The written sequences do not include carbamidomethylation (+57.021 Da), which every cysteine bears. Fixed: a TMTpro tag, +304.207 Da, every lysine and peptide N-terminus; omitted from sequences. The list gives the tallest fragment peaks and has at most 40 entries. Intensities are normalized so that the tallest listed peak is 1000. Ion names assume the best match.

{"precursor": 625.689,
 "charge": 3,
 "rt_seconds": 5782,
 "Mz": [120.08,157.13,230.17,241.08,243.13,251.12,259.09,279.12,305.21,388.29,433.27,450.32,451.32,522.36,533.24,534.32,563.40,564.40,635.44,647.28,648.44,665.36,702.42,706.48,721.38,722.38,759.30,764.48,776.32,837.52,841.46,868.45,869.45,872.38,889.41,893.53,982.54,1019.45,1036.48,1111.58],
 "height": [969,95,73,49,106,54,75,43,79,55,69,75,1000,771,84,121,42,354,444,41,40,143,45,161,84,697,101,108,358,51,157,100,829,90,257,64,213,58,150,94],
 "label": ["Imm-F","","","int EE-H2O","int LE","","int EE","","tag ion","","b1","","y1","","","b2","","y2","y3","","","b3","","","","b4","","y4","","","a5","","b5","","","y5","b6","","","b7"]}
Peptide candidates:
1. QTMGFLEEALK	99%
Elemental formula: C72[13C]14H141N15[15N]4O24S | Monoisotopic mass: 1874.0469 Da | Share of listed intensity explained: 66% | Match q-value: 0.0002 | Neutral mass: 1874.045 Da | Order not shown by the fragments: none

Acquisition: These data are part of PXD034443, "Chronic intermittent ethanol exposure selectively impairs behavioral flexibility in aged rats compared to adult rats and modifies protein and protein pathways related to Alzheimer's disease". The analysed material came from Rattus norvegicus. Experimental condition: material: hippocampus; time: young adult (8 weeks old at start); tmt mix: ethanol gavage and water gavage rats; fraction: 5. The proteins were cleaved with trypsin. Acquisition was done on Q Exactive HF.